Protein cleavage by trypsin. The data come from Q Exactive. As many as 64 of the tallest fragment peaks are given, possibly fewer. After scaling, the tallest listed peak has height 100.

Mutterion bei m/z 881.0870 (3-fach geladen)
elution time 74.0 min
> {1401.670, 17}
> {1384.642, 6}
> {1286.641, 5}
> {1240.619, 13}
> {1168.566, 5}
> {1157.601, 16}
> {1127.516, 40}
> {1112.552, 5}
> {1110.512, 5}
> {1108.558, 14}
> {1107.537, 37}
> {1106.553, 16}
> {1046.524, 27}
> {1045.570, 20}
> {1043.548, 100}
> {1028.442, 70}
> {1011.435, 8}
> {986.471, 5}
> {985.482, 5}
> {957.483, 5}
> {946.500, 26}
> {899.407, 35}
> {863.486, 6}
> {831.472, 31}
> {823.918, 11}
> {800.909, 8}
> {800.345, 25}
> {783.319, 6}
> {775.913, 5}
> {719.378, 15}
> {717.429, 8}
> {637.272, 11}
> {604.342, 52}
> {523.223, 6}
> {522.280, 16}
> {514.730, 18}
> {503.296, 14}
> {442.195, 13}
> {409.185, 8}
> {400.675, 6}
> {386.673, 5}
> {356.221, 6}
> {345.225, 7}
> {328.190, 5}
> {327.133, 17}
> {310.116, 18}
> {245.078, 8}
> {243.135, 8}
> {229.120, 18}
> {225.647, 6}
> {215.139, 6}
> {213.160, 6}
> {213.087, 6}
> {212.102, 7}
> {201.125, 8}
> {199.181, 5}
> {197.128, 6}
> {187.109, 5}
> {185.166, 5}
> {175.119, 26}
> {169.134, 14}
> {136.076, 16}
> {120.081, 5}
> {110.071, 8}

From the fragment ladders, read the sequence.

The precursor at m/z 881.0870, charge 3+, has a neutral mass of 2640.239 Da.

y series read C-terminus first; origin at water plus a proton (19.018):
y1 175.119: +156.101 = R
y3 345.225: +170.106 = tentatively A + V, or G + L/I, order unknown
y5 503.296: +158.071 = tentatively A + S, or G + T, order unknown
y6 604.342: +101.046 = T
y7 717.429: +113.087 = L/I
y8 831.472: +114.043 = N
y9 946.500: +115.028 = D
y10 1043.548: +97.048 = P
y11 1157.601: +114.053 = N
y12 1286.641: +129.040 = E
y13 1401.670: +115.029 = D
Whole peptide (MH+) minus the last y ion: 1239.58 = a gap (residues unknown)

b series (read from the N-terminus; start 1.007, a proton):
b 310.116: +309.109 = a gap (residues unknown)
b 409.185: +99.069 = V
b 523.223: +114.038 = N
b 637.272: +114.049 = N
b 800.345: +163.073 = Y
b 899.407: +99.062 = V
b 1028.442: +129.035 = E
b 1127.516: +99.074 = V
b 1240.619: +113.103 = L/I

The steps fix {309.109}VNNYVEVLDENPDNLT{158.071}{170.106}R, where a mass stands for residues that they leave open. L is written for L/I.

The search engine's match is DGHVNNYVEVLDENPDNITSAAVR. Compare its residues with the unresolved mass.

DGH accounts for the 309.109 gap (calc. 309.107).
SA accounts for the 158.071 gap (calc. 158.069).
AV accounts for the 170.106 gap (calc. 170.106).
Its calculated mass is 2640.242 Da, and the precursor gives 2640.239.

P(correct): 99%
Peak labels: 110.071: immonium H | 136.076: immonium Y | 175.119: y1 | 185.166: internal-VL-CO | 197.128: internal-IT-H2O | 201.125: internal-VE-CO | 212.102: internal-NP | 213.087: internal-PD | 213.160: internal-VL | 215.139: internal-IT | 229.120: internal-VE | 245.078: internal-DE | 310.116: b3 | 327.133: internal-NPD | 328.190: internal-VEV | 345.225: y3 | 400.675: b7(2+) | 409.185: b4 | 503.296: y5 | 514.730: b9(2+) | 522.280: y10(2+) | 523.223: b5 | 604.342: y6 | 637.272: b6 | 717.429: y7 | 783.319: b7-NH3 | 800.345: b7 | 831.472: y8 | 899.407: b8 | 946.500: y9 | 1011.435: b9-NH3 | 1028.442: b9 | 1043.548: y10 | 1127.516: b10 | 1157.601: y11 | 1240.619: b11 | 1286.641: y12 | 1384.642: y13-NH3 | 1401.670: y13